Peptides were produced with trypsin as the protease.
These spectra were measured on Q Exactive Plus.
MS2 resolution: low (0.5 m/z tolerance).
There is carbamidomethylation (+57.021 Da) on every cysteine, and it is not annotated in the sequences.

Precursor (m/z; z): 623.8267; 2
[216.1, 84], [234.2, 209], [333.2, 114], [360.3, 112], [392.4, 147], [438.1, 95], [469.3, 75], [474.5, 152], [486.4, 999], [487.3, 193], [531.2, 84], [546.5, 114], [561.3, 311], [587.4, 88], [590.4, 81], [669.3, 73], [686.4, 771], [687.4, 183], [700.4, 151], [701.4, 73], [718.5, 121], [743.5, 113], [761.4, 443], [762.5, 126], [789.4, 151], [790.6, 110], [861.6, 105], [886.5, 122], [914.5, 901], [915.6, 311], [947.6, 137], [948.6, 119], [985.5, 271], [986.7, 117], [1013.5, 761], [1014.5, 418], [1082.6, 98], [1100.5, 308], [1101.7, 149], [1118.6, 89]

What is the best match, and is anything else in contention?
  RLTDEAPMVSK | 0.99

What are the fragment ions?
234.2 -> y2+, 333.2 -> y3+, 561.3 -> y5+, 761.4 -> y7+, 486.4 -> b4+, 686.4 -> b6+, 392.4 -> b7++, 914.5 -> b8+, 1013.5 -> b9+, 1100.5 -> b10+, 216.1 -> y2-H2O+, 743.5 -> y7-H2O+, 469.3 -> b4-NH3+, 669.3 -> b6-NH3+, 1082.6 -> b10-H2O+, 886.5 -> a8+, 985.5 -> a9+, 487.3 -> b4+ M+1, 687.4 -> b6+ M+1, 762.5 -> y7+ M+1, 915.6 -> b8+ M+1, 1014.5 -> b9+ M+1, 1101.7 -> b10+ M+1

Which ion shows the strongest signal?
At m/z 486.4: b4+, corresponding to the first 4 residues (RLTD), charge 1+.

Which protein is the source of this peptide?
DEAD-box ATP-dependent RNA helicase CshA (cshA, P96614), residues 433 to 443.

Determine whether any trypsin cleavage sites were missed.
Count: 1. Location: after R1.

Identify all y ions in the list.
y2, y3, y5 and y7.